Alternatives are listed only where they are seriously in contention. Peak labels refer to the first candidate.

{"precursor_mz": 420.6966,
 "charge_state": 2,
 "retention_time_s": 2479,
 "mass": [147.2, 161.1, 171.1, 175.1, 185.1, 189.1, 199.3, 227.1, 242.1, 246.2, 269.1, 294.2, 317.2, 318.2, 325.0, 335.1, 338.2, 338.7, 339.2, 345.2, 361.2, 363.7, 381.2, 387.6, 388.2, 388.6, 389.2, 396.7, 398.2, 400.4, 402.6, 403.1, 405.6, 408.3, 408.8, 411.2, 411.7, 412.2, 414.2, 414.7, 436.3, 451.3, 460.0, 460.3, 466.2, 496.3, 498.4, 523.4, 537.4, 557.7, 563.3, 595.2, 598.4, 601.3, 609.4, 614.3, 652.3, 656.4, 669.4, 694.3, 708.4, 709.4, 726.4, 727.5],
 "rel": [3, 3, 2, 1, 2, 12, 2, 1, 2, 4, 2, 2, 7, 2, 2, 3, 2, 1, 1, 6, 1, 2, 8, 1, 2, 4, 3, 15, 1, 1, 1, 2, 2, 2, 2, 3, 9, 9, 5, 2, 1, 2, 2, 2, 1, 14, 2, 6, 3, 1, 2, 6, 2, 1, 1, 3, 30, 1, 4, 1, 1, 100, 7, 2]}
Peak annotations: 147.2 -> y1; 294.2 -> y2; 381.2 -> y3; 496.3 -> y4; 595.2 -> y5; 652.3 -> y6; 709.4 -> y7; 189.1 -> b2; 246.2 -> b3; 345.2 -> b4; 460.3 -> b5; 171.1 -> b2-H2O; 161.1 -> a2; 317.2 -> a4; 411.7 -> p-H2O++
Putative IDs:
  MGGVDSFK: confident, 99%
Mods: none
Molecular formula: C36H57N9O12S
Precursor mass error: -7.2 ppm
Bonds covered: 7 of 7
Taxon: Prymnesium parvum

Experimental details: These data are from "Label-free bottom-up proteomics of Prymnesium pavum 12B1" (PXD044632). The biological source of the sample is Prymnesium parvum. Conditions of this sample: strain: 12B1; material: lyophilized cell pellet; extract: tryptic peptides (urea/SDS lysate). Protein cleavage by trypsin. Measured on Orbitrap Fusion (CID). Low-resolution MS/MS; allow 0.5 m/z on fragment masses.